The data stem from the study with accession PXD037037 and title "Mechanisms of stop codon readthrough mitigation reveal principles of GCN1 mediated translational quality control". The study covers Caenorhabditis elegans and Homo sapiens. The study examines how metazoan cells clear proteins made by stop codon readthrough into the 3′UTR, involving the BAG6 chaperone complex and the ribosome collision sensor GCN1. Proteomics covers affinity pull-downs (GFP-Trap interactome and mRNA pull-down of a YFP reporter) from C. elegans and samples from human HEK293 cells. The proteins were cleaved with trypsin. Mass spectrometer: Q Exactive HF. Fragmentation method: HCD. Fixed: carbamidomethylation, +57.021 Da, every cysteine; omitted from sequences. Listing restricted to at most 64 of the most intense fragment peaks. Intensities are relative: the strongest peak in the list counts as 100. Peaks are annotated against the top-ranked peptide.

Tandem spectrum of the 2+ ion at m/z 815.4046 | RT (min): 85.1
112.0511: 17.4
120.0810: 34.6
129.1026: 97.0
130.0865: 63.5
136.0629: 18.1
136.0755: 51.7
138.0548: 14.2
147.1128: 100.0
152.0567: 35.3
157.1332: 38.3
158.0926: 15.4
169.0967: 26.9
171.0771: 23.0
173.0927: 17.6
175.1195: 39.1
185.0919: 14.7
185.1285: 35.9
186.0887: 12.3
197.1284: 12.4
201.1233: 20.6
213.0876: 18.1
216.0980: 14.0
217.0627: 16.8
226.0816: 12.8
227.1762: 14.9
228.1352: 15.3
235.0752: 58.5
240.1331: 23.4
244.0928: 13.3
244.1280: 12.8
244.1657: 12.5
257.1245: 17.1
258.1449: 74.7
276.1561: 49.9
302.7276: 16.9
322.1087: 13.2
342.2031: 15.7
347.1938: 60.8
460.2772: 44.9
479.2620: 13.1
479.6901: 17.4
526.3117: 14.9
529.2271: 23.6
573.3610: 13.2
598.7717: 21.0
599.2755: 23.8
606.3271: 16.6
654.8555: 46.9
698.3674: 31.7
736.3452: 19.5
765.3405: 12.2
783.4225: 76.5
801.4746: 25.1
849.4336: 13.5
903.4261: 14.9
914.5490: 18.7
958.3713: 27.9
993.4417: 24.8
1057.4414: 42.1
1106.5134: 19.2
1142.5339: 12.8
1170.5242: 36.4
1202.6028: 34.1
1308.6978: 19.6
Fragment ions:
| m/z | ion |
|---|---|
| 147.1128 | y1 +K |
| 276.1561 | y2 +E |
| 347.1938 | y3 +A |
| 460.2772 | y4 +L |
| 573.3610 | y5 +I |
| 801.4746 | y7 +EV |
| 914.5490 | y8 +I |
| 526.3117 | y9²⁺ +H |
| 606.3271 | y10²⁺ +C |
| 1308.6978 | y11 +P |
| 654.8555 | y11²⁺ |
| 698.3674 | y12²⁺ +S |
| 235.0752 | b2 +M[+15.9949]S |
| 322.1087 | b3 +S |
| 958.3713 | b8 |
| 479.6901 | b8²⁺ |
| 1057.4414 | b9 +V |
| 529.2271 | b9²⁺ |
| 1170.5242 | b10 +I |
| 129.1026 | y1-H2O |
| 130.0865 | y1-NH3 |
| 258.1449 | y2-H2O |
| 171.0771 | b2-CH4SO |
| 217.0627 | b2-H2O |
| 765.3405 | b7-CH4SO |
| 993.4417 | b9-CH4SO |
| 1142.5339 | a10 |
| 157.1332 | LA-CO internal |
| 185.0919 | SP internal |
| 185.1285 | LA internal |
| 227.1762 | IL internal |
| 342.2031 | IEV internal |
| 479.2620 | HIEV internal |
| 736.3452 | PCHIEV internal |
Candidate: M[+15.9949]SSPCHIEVILAEK - 0.99
Modifications: oxidation on M1 | Precursor error: +2.7 ppm | Share of listed intensity explained: 63% | Backbone bonds with an ion: 12 of 13 | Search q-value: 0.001 | Neutral mass: 1628.795 Da